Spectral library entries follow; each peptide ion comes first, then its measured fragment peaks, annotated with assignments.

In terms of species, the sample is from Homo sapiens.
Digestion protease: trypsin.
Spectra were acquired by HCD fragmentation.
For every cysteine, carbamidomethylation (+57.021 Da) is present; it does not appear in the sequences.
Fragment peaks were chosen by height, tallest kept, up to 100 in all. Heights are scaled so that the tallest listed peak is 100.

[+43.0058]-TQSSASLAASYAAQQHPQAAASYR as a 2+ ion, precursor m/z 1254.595
255.108, 4 b2-H2O+ / 273.118, 2 b2+ / 338.181, 4 y2+
342.139, 2 b3-H2O+ / 360.150, 8 b3+ / 411.161, 5
425.213, 12 y3+ / 429.171, 11 b4-H2O+ / 447.181, 5 b4+
457.202, 1 / 496.250, 13 y4+ / 500.208, 23 b5-H2O+
517.261, 2 / 518.217, 8 b5+ / 567.286, 11 y5+
569.227, 1 / 587.240, 18 b6-H2O+ / 588.231, 4 b6-NH3+
605.250, 11 b6+ / 638.324, 9 y6+ / 645.315, 2
664.323, 2 y12++ / 682.307, 1 / 683.307, 1
699.323, 1 / 699.855, 1 / 700.324, 28 b7-H2O+
716.355, 2 / 718.335, 7 b7+ / 746.361, 2
766.381, 4 y7+ / 771.361, 2 b8-H2O+ / 781.377, 2 y14++
786.346, 2 / 789.371, 24 b8+ / 817.411, 1
824.895, 4 y15++ / 842.389, 2 b9-H2O+ / 857.398, 1
860.408, 18 b9+ / 863.434, 100 y8+ / 895.929, 8 y17++
928.430, 2 / 929.424, 3 b10-H2O+ / 947.432, 4 b10+
952.472, 5 y18++ / 995.989, 8 y19++ / 1000.492, 34 y9+
1031.509, 5 y20++ / 1075.017, 3 y21++ / 1075.518, 5 y21++ isotope
1092.487, 4 b11-H2O+ / 1093.505, 2 / 1110.519, 2
1118.535, 6 y22++ / 1128.548, 16 y10+ / 1173.565, 1 y23-H2O++
1174.048, 4 y23-NH3++ / 1181.540, 3 b12+ / 1182.564, 10 y23++
1211.588, 1 / 1224.107, 3 / 1224.588, 7
1232.610, 2 / 1233.098, 52 / 1236.590, 2
1239.582, 3 y11-NH3+ / 1241.096, 3 / 1245.620, 12
1246.088, 49 precursor-NH3++ / 1252.594, 2 / 1327.645, 20 y12+
1381.674, 1 / 1398.682, 20 y13+ / 1501.693, 1
1508.704, 2 b15+ / 1509.664, 1 / 1561.743, 13 y14+
1601.771, 4 / 1602.758, 7 / 1617.760, 4 a16+
1628.725, 4 b16-NH3+ / 1629.682, 2 / 1631.729, 1
1645.755, 20 b16+ / 1648.780, 23 y15+ / 1702.775, 1 y16-NH3+
1719.817, 21 y16+ / 1773.873, 1 / 1790.849, 19 y17+
1870.876, 3 b18+ / 1903.947, 5 y18+ / 1905.896, 1
1941.911, 3 b19+ / 1990.994, 6 / 2012.932, 3 b20+
2062.021, 2 y20+ / 2083.966, 3 b21+ / 2334.046, 2 b23+
2335.100, 2
Probability correct: 0.99

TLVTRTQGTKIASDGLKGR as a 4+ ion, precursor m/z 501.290
101.072, 9 imm. Q / 102.056, 7 / 110.072, 17
112.087, 4 imm. R-NH3 / 115.087, 4 / 120.081, 9
129.066, 6 / 129.103, 100 / 130.087, 11
136.076, 16 / 143.118, 12 / 147.113, 16
155.118, 5 / 157.134, 13 / 169.134, 5
171.113, 5 / 173.129, 12 / 175.119, 14 y1+
183.113, 5 / 185.129, 4 / 187.144, 65 a2+
200.140, 30 / 201.124, 7 / 215.139, 20 b2+
226.119, 7 / 228.135, 9 / 240.134, 4
242.187, 3 / 244.093, 4 / 248.161, 6
251.103, 17 / 265.675, 12 y5++ / 301.177, 10
328.150, 5 / 328.699, 4 / 342.696, 10
360.236, 6 y3+ / 374.694, 6 / 378.214, 4
400.232, 6 / 402.223, 4 y8++ / 410.213, 5
440.270, 3 / 447.761, 4 y17++++ / 448.010, 4 y17++++ isotope
458.765, 6 y9++ / 468.754, 9 / 476.029, 7 y18++++
476.280, 6 y18++++ isotope / 484.540, 5 / 484.790, 11
485.040, 6 / 487.755, 5 / 488.258, 6
491.758, 6 / 492.249, 4 / 493.294, 5
495.272, 5 / 496.279, 17 / 497.039, 6 precursor-NH3++++
504.294, 5 / 526.302, 6 / 530.342, 4 y5+
532.324, 4 / 537.286, 7 / 541.328, 18
563.652, 16 y16+++ / 575.288, 7 / 585.008, 3
586.824, 9 / 587.325, 10 / 590.673, 5
590.863, 5 / 591.005, 8 b17+++ / 596.676, 79 y17+++
600.302, 5 / 606.009, 7 / 616.312, 4
617.319, 8 / 626.383, 7 / 630.868, 7
634.372, 6 y18+++ / 634.705, 12 y18+++ isotope / 640.355, 4
643.313, 4 / 643.366, 5 / 652.372, 7
688.380, 16 / 695.891, 4 / 714.299, 4
717.855, 5 / 721.300, 4 / 722.301, 9
732.400, 6 y7+ / 745.412, 4 / 771.400, 5
772.403, 19 / 803.440, 11 y8+ / 819.420, 6
839.381, 4
Probability correct: 0.99

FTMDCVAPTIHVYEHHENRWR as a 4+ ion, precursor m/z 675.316
187.143, 3 / 200.139, 5 / 201.124, 4
205.101, 4 / 215.085, 2 / 216.097, 2
221.128, 29 a2+ / 231.113, 15 b2-H2O+ / 232.112, 17 CV-CO internal
247.074, 3 MD internal / 249.123, 16 b2+ / 251.068, 2
256.129, 2 / 260.107, 8 CV internal / 261.159, 2
266.211, 19 / 270.145, 2 APT internal / 276.065, 19 DC internal
283.239, 8 / 284.124, 11 / 284.242, 9
296.669, 3 / 301.248, 3 / 302.252, 3
313.211, 9 / 316.095, 5 / 331.143, 3 CVA internal
341.218, 20 / 348.121, 4 TMD internal / 362.151, 3 b3-H2O+
375.132, 11 DCV internal / 386.203, 2 / 387.171, 2
407.105, 13 MDC internal / 409.098, 2 / 415.165, 5
416.210, 2 / 443.274, 9 / 446.168, 4 DCVA internal
449.244, 2 / 495.192, 3 b4+ / 500.468, 2
517.755, 3 y7++ / 520.282, 3 / 521.584, 5 y11+++
560.294, 2 / 587.288, 3 / 594.329, 15
625.312, 24 y14+++ / 625.647, 31 y14+++ isotope / 631.344, 3 y4+
633.334, 3 / 643.655, 3 / 648.990, 14 y15+++
659.331, 3 / 663.811, 10 y9++ / 664.320, 10
668.345, 3 / 689.362, 3 / 713.345, 17 y10++
725.355, 4 / 726.014, 3 / 735.358, 4 y17+++
736.020, 3 / 747.691, 3 / 748.017, 5
748.351, 8 / 753.691, 33 / 754.026, 54
769.326, 3 / 773.355, 7 y11-NH3++ / 773.712, 3 y18+++
781.869, 30 y11++ / 800.392, 4 / 805.726, 24
807.403, 8 / 818.407, 3 / 838.416, 9 y12++
840.422, 3 / 888.942, 10 y13++ / 889.438, 12 y13++ isotope
928.464, 4 y14-H2O++ / 928.953, 13 y14-NH3++ / 937.463, 100 y14++
964.973, 3 / 972.984, 66 y15++ / 975.470, 3
1022.518, 27 y16++ / 1034.509, 7 y7+ / 1074.678, 3
1102.535, 4 y17++ / 1103.029, 9 y17++ isotope / 1126.560, 5
1160.045, 8 y18++ / 1160.543, 13 y18++ isotope / 1225.610, 3
1243.624, 3 / 1326.657, 7 / 1677.977, 3
1979.860, 3
Probability correct: 0.99